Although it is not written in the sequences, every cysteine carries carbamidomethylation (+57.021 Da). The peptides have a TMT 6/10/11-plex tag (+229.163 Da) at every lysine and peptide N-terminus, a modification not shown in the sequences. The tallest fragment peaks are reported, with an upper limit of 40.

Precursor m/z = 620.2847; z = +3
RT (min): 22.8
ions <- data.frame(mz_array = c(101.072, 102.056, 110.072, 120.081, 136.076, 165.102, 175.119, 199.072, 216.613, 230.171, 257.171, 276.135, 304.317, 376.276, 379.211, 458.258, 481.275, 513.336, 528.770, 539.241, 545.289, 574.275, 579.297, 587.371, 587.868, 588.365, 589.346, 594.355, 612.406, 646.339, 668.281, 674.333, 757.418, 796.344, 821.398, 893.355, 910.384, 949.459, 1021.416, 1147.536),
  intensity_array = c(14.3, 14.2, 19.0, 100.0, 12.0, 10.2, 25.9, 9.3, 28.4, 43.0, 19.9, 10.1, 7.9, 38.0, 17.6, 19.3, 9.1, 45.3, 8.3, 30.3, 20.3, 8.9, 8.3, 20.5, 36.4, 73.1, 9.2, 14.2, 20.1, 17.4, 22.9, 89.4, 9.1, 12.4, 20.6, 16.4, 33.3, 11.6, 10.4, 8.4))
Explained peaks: 175.12 y1 | 379.21 y3 | 539.24 y4 | 668.28 y5 | 796.34 y6 | 910.38 y7 | 458.26 b2 | 545.29 b3 | 674.33 b4 | 821.40 b5 | 949.46 b6 | 893.36 y7-NH3 | 1021.42 y8-NH3 | 646.34 a4 | 276.14 internal-FQ | 101.07 Q immonium | 102.06 E immonium | 120.08 F immonium | 230.17 whole tag
Proposed sequence: NNSEFQNQECGFR - very high, 99%
PTMs: only the fixed ones; Cleavages seen: 10 of 12; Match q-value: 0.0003; Measured neutral mass: 1857.832 Da
Likely also present: HNLYTCEVVHK, 3+, precursor 620.01. Ions: 376.28 y1 | 481.28 b2 | 513.34 y2 | 594.36 b3 | 612.41 y3 | 757.42 b4 | 1147.54 b7

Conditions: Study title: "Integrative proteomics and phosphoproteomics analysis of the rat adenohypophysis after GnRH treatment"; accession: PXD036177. This sample is of Rattus norvegicus origin. Conditions of this sample: material: adenohypophysis; multiplexed conditions: negative control and GnRH (gonadorelin) treated. The digesting enzyme was trypsin. Data were collected with HCD fragmentation on Q Exactive HF.